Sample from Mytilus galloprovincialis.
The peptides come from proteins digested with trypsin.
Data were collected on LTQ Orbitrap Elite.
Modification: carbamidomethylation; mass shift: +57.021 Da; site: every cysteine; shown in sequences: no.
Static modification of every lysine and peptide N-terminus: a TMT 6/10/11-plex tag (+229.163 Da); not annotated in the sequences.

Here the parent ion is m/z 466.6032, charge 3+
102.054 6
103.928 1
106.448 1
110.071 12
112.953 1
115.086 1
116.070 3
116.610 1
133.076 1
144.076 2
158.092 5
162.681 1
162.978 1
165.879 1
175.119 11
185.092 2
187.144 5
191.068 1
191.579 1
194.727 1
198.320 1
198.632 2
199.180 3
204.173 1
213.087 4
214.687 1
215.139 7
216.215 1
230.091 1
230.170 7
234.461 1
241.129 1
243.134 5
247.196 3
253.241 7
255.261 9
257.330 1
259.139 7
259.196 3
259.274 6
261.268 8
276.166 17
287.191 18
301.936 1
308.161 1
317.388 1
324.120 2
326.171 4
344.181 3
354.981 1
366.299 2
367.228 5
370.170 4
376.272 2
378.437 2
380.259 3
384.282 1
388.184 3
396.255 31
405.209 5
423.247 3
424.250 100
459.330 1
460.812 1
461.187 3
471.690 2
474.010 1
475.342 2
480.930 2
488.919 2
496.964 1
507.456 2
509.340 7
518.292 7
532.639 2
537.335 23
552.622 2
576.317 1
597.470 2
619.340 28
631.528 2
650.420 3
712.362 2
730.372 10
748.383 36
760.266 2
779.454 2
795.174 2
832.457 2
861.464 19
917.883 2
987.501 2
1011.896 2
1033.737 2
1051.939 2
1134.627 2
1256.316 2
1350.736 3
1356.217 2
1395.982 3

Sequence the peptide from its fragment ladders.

With a charge of 3+, the precursor at m/z 466.6032 amounts to 1396.788 Da as a neutral molecule.

y series, read from the C-terminus, beginning at water plus a proton (19.018):
y1 175.119: +156.101 = R
y2 276.166: +101.047 = T
y3 405.209: +129.043 = E
y4 518.292: +113.083 = L/I
y5 619.340: +101.048 = T
y6 748.383: +129.043 = E
y7 861.464: +113.081 = L/I
MH+ - last y ion: 536.33 = an unassigned stretch

From the N-terminus, the b series, with one proton (1.007) as its origin:
b1 287.191: +286.184 = G with the terminal +229.16
b2 424.250: +137.059 = H
b3 537.335: +113.085 = L/I
b4 650.420: +113.085 = L/I
b5 779.454: +129.034 = E

Assigned peptide GHLLETLETR, theoretical mass 1396.788 Da. Note that the steps do not separate L from I.

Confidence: almost certain
Marked peaks:
imm E: 102.054
imm H: 110.071
y1-NH3: 158.092
y1: 175.119
int. TL-CO: 187.144
int. TL: 215.139
intact tag: 230.170
int. LE: 243.134
y2-NH3: 259.139
a1: 259.196
y2: 276.166
b1: 287.191
int. LET-H2O: 326.171
int. LET: 344.181
y3-NH3: 388.184
a2: 396.255
y3: 405.209
b2: 424.250
a3: 509.340
y4: 518.292
b3: 537.335
y5: 619.340
b4: 650.420
y6-H2O: 730.372
y6: 748.383
b5: 779.454
y7: 861.464